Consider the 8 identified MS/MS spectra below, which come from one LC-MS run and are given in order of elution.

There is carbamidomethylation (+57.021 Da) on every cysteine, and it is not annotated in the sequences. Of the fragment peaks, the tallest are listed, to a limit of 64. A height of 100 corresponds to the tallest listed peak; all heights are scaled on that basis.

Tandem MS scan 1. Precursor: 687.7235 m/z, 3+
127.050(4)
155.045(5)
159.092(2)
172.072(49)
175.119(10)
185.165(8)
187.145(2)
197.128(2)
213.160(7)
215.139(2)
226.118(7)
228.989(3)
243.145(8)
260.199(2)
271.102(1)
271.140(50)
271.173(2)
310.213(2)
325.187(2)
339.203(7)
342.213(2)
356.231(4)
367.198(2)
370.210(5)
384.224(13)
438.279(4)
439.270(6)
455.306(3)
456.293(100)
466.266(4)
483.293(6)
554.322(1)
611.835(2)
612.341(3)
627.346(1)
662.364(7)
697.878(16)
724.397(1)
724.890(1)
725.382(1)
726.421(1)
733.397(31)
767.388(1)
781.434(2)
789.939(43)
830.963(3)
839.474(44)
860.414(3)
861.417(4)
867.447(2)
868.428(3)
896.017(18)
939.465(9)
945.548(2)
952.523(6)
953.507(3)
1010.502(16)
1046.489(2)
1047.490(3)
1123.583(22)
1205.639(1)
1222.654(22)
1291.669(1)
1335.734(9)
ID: GNVIVIAATNRPNAVDPALR, 0.99
Mods: none
Formula: C89H153N29O27
Calculated mass: 2060.1491 Da
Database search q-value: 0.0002
Assigned peaks:
155.045	b2-NH3
172.072	b2
175.119	y1
185.165	internal VI-CO
213.160	internal VI
243.145	a3
271.140	b3
271.173	y2-NH3
342.213	y3-NH3
356.231	a4
367.198	b4-NH3
384.224	b4
439.270	y4-NH3
456.293	y4
466.266	b5-NH3
483.293	b5
611.835	y11++
612.341	y11++ iso1
662.364	y12++
697.878	y13++
724.397	y7-NH3
724.890	y14-NH3++
733.397	y14++
781.434	y15-NH3++
789.939	y15++
830.963	y16-NH3++
839.474	y16++
896.017	y17++
945.548	y18++
952.523	y9
1205.639	y11-NH3
1222.654	y11

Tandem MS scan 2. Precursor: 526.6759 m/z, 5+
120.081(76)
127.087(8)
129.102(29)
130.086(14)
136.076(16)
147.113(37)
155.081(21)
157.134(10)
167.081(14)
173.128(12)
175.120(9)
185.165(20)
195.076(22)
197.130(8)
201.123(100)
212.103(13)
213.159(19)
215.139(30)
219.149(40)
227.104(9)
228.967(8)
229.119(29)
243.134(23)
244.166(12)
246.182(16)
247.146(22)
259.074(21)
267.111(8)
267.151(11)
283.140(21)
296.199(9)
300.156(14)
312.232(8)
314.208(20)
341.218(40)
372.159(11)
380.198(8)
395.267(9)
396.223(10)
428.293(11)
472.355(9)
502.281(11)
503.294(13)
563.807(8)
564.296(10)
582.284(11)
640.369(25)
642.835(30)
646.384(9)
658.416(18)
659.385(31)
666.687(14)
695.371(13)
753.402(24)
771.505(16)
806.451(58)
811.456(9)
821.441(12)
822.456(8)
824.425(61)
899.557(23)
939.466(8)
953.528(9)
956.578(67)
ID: EM[Oxidation]IELPMKHPELFQHLGIEPPK, 0.90
Mods: oxidation on M2
Formula: C120H189N29O33S2
Calculated mass: 2628.3444 Da
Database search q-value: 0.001
Assigned peaks:
120.081	imm(F)
129.102	y1-H2O
130.086	y1-NH3
147.113	y1
244.166	y2
259.074	b2-H2O
300.156	internal GIE
341.218	y3
372.159	b3-H2O
502.281	y13+++
640.369	y6
666.687	y17+++
821.441	y14++

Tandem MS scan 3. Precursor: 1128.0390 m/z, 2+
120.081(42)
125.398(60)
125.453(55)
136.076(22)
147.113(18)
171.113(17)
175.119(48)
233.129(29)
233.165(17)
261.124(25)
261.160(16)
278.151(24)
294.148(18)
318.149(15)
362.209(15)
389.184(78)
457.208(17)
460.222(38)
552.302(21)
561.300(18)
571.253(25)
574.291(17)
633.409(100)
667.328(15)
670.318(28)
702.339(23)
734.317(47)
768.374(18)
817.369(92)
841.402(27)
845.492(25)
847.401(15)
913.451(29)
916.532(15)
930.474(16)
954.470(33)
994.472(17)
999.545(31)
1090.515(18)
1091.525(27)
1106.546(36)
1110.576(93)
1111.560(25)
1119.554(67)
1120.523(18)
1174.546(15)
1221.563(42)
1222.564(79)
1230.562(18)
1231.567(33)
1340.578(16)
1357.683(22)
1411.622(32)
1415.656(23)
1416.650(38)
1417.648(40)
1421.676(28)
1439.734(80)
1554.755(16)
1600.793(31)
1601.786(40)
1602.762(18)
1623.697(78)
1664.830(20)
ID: IGM[Oxidation]TTAGSVADLQFIYNYM[Oxidation]K, 0.99
Mods: oxidation on M3 and oxidation on M19
Formula: C100H155N23O32S2
Calculated mass: 2254.0650 Da
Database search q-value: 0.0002
Assigned peaks:
120.081	imm(F)
136.076	imm(Y)
147.113	y1
171.113	b2
294.148	y2
318.149	b3
457.208	y3
571.253	y4
670.318	y5-CH4SO
702.339	y11-H2O++
734.317	y5
847.401	y6
930.474	y7-CH4SO
994.472	y7
1357.683	y11-CH4SO
1421.676	y11
1600.793	y14-CH4SO
1601.786	y14-CH4SO iso1

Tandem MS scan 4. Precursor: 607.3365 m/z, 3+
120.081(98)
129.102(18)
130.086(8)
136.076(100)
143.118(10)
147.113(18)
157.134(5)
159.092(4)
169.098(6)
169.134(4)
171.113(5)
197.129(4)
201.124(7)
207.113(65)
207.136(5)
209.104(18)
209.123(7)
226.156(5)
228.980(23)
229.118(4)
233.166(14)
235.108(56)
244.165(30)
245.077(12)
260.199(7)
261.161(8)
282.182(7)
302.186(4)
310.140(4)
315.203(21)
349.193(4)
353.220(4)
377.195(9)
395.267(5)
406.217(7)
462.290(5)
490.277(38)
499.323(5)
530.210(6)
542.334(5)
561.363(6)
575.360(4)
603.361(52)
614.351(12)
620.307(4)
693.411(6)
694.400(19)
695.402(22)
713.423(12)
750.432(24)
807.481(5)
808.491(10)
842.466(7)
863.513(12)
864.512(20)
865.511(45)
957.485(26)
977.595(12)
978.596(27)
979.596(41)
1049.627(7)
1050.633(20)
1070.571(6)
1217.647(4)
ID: HAPAIIFIDEVDAIAPK, 0.99
Mods: none
Formula: C85H134N20O24
Calculated mass: 1818.9880 Da
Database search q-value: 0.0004
Assigned peaks:
120.081	imm(F)
129.102	y1-H2O
130.086	y1-NH3
147.113	y1
169.098	internal AP
201.124	internal ID-CO
209.104	b2
226.156	y2-H2O
229.118	internal ID
233.166	internal IF-CO
244.165	y2
245.077	internal DE
261.161	internal IF
282.182	internal PAI
302.186	b6++
315.203	y3
353.220	internal APAI
377.195	b4
395.267	internal PAII
490.277	b5
499.323	y5
542.334	internal PAIIF
603.361	b6
614.351	y6
695.402	y7-H2O
713.423	y7
750.432	b7
842.466	y8
863.513	b8
957.485	y9
1070.571	y10
1217.647	y11

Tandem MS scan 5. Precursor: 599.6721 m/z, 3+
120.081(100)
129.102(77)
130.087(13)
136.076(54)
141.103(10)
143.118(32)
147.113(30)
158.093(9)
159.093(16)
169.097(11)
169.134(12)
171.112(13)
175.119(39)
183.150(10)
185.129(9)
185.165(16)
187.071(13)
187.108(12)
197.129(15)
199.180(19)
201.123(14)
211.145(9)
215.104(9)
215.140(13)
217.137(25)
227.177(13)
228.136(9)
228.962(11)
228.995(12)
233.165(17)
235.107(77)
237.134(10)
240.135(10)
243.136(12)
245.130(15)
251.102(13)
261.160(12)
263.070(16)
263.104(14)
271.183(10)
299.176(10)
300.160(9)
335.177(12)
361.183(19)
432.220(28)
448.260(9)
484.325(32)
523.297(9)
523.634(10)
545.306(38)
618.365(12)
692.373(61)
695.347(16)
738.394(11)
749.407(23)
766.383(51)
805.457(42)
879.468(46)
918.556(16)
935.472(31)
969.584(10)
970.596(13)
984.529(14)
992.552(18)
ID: VHVSTGGGALLLFLAGER, 0.99
Mods: none
Formula: C81H133N23O23
Calculated mass: 1795.9945 Da
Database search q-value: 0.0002
Assigned peaks:
120.081	imm(F)
158.093	y1-NH3
175.119	y1
237.134	b2
361.183	y3
432.220	y4
545.306	y5
692.373	y6
695.347	b8
738.394	a9
766.383	b9
805.457	y7
879.468	b10
992.552	b11
Another precursor seems to contribute: DFGEMGLLGMK, charge 2, m/z 599.29; its peaks: y1 147.113, b2 263.104, y3 335.177, y4 448.260, y6 618.365, y7 749.407, y9 935.472

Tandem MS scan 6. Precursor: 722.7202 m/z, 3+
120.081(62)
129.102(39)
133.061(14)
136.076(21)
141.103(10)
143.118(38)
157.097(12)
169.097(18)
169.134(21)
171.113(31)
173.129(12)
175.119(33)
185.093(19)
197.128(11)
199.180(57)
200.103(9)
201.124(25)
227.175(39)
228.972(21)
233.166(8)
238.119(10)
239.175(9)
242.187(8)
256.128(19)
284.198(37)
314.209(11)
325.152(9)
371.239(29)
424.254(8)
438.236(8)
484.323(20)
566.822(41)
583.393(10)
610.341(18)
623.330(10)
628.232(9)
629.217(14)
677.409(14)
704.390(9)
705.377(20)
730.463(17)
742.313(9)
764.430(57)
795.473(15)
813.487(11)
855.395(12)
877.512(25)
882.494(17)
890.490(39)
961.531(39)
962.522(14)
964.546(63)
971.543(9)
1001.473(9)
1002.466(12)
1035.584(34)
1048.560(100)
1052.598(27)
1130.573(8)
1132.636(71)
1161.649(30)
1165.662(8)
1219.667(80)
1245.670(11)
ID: AVIKPVSLEDLFILHGEDGN, 0.90
Mods: none
Formula: C98H156N24O31
Calculated mass: 2165.1368 Da
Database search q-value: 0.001
Assigned peaks:
120.081	imm(F)
133.061	y1
143.118	a2
171.113	b2
284.198	b3
628.232	y6
1001.473	y9
1052.598	b10

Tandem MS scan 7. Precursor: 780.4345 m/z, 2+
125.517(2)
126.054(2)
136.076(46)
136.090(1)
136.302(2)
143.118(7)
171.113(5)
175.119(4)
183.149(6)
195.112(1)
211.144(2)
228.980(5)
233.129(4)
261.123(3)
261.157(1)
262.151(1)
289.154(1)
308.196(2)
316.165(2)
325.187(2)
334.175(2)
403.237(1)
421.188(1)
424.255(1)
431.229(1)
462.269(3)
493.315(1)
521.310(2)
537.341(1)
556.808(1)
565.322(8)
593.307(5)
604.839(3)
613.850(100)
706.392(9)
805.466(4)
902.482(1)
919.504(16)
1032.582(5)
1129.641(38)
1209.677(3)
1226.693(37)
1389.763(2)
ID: GIYPPINVLMSLSR, 0.99
Mods: none
Formula: C71H118N18O19S
Calculated mass: 1558.8541 Da
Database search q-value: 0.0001
Assigned peaks:
136.076	imm(Y)
143.118	a2
171.113	b2
175.119	y1
183.149	internal PI-CO
195.112	internal PP
211.144	internal PI
233.129	internal YP-CO
261.123	internal YP
262.151	y2
308.196	internal PPI
316.165	b3-H2O
325.187	internal PIN
334.175	b3
403.237	y7++
424.255	internal PINV
431.229	b4
462.269	y4
521.310	internal PPINV
537.341	internal PINVL
556.808	y10-NH3++
565.322	y10++
593.307	y5
604.839	y11-H2O++
613.850	y11++
706.392	y6
805.466	y7
902.482	y8-NH3
919.504	y8
1032.582	y9
1129.641	y10
1209.677	y11-NH3
1226.693	y11
1389.763	y12

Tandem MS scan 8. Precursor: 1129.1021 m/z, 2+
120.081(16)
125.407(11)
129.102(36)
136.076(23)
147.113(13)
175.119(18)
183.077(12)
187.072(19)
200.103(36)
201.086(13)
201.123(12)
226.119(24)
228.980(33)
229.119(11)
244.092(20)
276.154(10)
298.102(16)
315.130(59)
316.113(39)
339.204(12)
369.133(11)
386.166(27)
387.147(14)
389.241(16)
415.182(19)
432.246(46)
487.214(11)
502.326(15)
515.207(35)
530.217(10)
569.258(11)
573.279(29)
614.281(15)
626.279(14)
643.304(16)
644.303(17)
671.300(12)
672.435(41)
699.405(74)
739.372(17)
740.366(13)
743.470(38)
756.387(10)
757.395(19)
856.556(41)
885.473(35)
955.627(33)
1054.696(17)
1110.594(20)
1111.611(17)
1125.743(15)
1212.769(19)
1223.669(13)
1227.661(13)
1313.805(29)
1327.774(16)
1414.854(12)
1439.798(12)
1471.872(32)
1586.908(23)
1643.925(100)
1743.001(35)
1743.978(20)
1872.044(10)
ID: AQDAEVGDGTTSAVVLAGLLLEK, 0.99
Mods: none
Formula: C97H165N25O36
Calculated mass: 2256.1849 Da
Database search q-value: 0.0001
Assigned peaks:
129.102	y1-H2O
147.113	y1
183.077	b2-NH3
187.072	internal DA
200.103	b2
201.086	internal AE
201.123	internal EV-CO
229.119	internal EV
244.092	internal QD
276.154	y2
298.102	b3-NH3
315.130	b3
316.113	internal DAE
386.166	b4
389.241	y3
415.182	internal DAEV
487.214	a5
502.326	y4
515.207	b5
614.281	b6
643.304	a7
671.300	b7
672.435	y6
699.405	y14-NH3++
743.470	y7
856.556	y8
955.627	y9
1054.696	y10
1125.743	y11
1212.769	y12
1313.805	y13
1414.854	y14
1471.872	y15
1586.908	y16
1643.925	y17
1743.001	y18
1872.044	y19

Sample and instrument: Recorded for this sample: organism: Metallosphaera javensis; material: whole cells; treatment: none (host monoculture). The protease used was trypsin. Note that the data were acquired on Orbitrap Exploris 480 with HCD fragmentation.